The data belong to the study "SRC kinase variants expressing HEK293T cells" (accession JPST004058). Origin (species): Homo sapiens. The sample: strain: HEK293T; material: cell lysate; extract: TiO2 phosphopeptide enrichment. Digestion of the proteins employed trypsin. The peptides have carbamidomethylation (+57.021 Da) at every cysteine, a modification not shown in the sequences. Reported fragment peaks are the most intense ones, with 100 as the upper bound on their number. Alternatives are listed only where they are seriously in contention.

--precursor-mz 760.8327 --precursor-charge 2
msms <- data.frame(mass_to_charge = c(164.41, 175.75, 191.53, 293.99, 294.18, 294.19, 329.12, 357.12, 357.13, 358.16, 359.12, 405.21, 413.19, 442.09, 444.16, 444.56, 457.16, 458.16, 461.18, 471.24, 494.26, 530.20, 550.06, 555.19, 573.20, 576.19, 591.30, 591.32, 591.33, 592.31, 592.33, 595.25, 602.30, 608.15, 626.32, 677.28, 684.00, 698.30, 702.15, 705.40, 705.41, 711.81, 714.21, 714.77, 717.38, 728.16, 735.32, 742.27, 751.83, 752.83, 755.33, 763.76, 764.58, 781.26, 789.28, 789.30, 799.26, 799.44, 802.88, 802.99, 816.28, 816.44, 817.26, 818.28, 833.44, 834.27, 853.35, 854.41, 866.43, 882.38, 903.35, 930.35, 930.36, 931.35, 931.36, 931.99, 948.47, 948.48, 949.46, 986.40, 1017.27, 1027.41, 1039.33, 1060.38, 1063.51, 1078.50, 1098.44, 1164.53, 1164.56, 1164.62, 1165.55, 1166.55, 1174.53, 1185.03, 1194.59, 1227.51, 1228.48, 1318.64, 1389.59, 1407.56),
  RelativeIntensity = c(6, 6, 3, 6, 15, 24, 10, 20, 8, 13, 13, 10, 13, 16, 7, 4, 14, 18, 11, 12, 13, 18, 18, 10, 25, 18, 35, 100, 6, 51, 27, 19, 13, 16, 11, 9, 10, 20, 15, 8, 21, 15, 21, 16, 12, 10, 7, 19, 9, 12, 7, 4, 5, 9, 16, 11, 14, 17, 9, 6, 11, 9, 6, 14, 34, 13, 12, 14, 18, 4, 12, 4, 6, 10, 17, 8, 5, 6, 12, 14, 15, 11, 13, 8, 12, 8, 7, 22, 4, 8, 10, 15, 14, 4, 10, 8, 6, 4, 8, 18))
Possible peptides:
  LY(ph)SEDELPAEFK (confidence 99%)
Mass error: +1.6 ppm | Intensity explained: 27% | Bond coverage: 10 of 11 | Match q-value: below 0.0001 | From protein: Cilia- and flagella-associated protein 20 (CFAP20, Q9Y6A4) | Protein positions: 171-182 | Taxon: Homo sapiens | Order taken from the database: F11-K12
Explained peaks: 294.18 = y2, 329.12 = a2, 357.12 = b2, 358.16 = internal-DEL, 405.21 = y3-H2O, 444.16 = b3, 494.26 = y4, 555.19 = b4-H2O, 573.20 = b4, 591.32 = y5, 751.83 = parent-H2O++, 789.28 = a6, 799.26 = b6-H2O, 817.26 = b6, 833.44 = y7, 930.35 = b7, 948.47 = y8, 1027.41 = b8, 1098.44 = b9, 1164.53 = y10, 1407.56 = y11